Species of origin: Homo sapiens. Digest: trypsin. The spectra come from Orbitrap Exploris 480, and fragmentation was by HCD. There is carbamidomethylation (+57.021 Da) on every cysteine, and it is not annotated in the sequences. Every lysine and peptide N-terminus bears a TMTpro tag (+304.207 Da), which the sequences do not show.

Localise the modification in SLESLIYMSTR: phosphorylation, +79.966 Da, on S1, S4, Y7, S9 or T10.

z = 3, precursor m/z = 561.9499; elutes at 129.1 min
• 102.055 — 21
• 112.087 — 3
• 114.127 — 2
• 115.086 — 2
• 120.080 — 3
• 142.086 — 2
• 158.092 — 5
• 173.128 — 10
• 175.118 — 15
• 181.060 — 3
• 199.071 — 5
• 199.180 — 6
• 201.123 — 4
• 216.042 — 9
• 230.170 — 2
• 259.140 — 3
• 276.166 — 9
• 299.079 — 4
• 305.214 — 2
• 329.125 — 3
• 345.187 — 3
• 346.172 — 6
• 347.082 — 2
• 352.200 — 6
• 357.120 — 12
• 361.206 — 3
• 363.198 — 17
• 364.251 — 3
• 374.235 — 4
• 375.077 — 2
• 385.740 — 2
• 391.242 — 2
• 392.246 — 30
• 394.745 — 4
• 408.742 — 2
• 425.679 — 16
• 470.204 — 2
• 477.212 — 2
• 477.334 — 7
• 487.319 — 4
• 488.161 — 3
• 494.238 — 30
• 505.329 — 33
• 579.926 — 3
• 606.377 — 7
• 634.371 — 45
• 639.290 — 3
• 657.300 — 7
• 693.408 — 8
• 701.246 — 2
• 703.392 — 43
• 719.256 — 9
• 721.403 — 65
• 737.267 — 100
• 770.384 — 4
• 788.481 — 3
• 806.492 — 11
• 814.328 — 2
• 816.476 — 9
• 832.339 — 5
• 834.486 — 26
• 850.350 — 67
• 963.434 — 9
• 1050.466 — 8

SLESLIY(+79.97)MSTR, modified at Y7. On the basis of y3 at 363.198 and y4 at 494.238, the site that fits is Y7, not S9. The assignment to Y7 agrees with b4 at 721.403, y5 at 737.267 and y6 at 850.350, while the assignment to S4 does not. The assignment to Y7 agrees with y2 at 276.166, y3 at 363.198 and y4 at 494.238, while the assignment to T10 does not.

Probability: 0.99
Peak assignments: immonium E 102.055 | immonium R-NH3 112.087 | y1-NH3 158.092 | internal SL-CO 173.128 | y1 175.118 | internal SL 201.123 | immonium Y(ph) 216.042 | y2-NH3 259.140 | y2 276.166 | tag ion 305.214 | internal IY(+79.97)-CO 329.125 | y3-H2O 345.187 | y3-NH3 346.172 | internal Y(+79.97)M-CO 347.082 | internal IY(+79.97) 357.120 | y3 363.198 | a1 364.251 | internal Y(+79.97)M 375.077 | b1 392.246 | y6 2+ 425.679 | internal LIY(+79.97) 470.204 | y4-NH3 477.212 | a2 477.334 | b2-H2O 487.319 | internal IY(+79.97)M 488.161 | y4 494.238 | b2 505.329 | a3 606.377 | b3 634.371 | a4 693.408 | b4-H2O 703.392 | y5-H2O 719.256 | b4 721.403 | y5 737.267 | a5 806.492 | b5-H2O 816.476 | y6-H2O 832.339 | b5 834.486 | y6 850.350 | y7 963.434 | y8 1050.466